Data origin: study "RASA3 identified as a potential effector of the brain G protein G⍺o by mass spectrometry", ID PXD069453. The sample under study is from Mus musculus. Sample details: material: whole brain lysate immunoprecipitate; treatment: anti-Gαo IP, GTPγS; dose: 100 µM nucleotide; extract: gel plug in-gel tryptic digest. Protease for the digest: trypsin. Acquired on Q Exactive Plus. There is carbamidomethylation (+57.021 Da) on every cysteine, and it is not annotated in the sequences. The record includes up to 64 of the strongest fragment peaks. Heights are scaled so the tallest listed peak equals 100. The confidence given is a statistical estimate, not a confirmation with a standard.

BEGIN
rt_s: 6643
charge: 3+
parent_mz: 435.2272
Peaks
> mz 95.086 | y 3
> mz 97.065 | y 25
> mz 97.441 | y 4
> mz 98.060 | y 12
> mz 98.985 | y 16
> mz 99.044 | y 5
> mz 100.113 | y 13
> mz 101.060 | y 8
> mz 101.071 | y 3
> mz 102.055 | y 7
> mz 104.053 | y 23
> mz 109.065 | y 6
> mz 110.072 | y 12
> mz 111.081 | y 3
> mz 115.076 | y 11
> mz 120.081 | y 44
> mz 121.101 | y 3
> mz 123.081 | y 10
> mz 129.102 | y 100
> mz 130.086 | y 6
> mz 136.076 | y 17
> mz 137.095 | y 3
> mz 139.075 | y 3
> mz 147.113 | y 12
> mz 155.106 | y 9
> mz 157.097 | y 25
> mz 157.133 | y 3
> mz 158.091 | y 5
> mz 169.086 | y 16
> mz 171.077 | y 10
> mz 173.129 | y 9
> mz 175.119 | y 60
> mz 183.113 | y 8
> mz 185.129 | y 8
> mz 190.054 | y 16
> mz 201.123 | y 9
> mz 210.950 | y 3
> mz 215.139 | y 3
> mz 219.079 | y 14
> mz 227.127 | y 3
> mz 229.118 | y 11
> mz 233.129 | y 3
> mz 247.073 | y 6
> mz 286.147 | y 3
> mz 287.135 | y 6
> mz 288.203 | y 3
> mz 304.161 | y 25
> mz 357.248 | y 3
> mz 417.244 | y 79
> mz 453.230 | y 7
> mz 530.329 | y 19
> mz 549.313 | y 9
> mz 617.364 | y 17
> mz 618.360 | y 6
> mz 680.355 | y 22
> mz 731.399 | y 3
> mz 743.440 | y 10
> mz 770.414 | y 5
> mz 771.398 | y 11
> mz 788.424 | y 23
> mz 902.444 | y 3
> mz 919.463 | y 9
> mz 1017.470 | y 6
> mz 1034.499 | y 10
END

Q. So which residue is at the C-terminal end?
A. Arginine [R].

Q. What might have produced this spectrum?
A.
#1 GVIDMGNSLIER: confident, 99%

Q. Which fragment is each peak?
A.
175.119: y1
304.161: y2
417.244: y3
530.329: y4
617.364: y5
731.399: y6
788.424: y7
919.463: y8
1034.499: y9
157.097: b2
158.091: y1-NH3
286.147: y2-H2O
287.135: y2-NH3
770.414: y7-H2O
771.398: y7-NH3
902.444: y8-NH3
1017.470: y9-NH3
129.102: a2
173.129: int(SL-CO)
183.113: int(SL-H2O)
201.123: int(SL)
219.079: int(DM-CO)
229.118: int(ID)
247.073: int(DM)
102.055: imm. E
104.053: imm. M

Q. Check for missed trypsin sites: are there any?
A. No.